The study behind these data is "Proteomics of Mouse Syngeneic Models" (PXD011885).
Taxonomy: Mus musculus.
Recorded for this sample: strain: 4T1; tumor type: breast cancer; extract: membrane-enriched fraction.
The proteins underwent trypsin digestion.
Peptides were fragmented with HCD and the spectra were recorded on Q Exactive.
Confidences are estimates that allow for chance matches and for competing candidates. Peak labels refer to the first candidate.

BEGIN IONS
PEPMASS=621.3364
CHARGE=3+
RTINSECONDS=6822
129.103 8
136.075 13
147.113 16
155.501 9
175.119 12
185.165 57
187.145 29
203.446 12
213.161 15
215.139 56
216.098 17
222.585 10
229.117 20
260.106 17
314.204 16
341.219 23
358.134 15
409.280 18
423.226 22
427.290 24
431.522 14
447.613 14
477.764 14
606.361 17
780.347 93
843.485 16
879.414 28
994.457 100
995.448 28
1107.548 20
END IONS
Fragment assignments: 129.103 y1-H2O | 147.113 y1 | 185.165 a2 | 187.145 internal LT-CO | 213.161 b2 | 215.139 internal LT | 216.098 internal SQ | 229.117 internal ID | 314.204 b3 | 358.134 internal NNE | 409.280 b4-H2O | 423.226 y3 | 427.290 b4 | 780.347 y6 | 879.414 y7 | 994.457 y8 | 1107.548 y9
Best candidate: VLTLLSQIDVNNEFEK
Match confidence: almost certain, 99%
PTMs: none
Elemental formula: C83H136N20O28
Matched intensity: 74%
Protein: MKIAA0225 protein (Nup205, Q6ZQG1)
Protein positions: 245-260
Species: Mus musculus
Observed mass: 1860.987 Da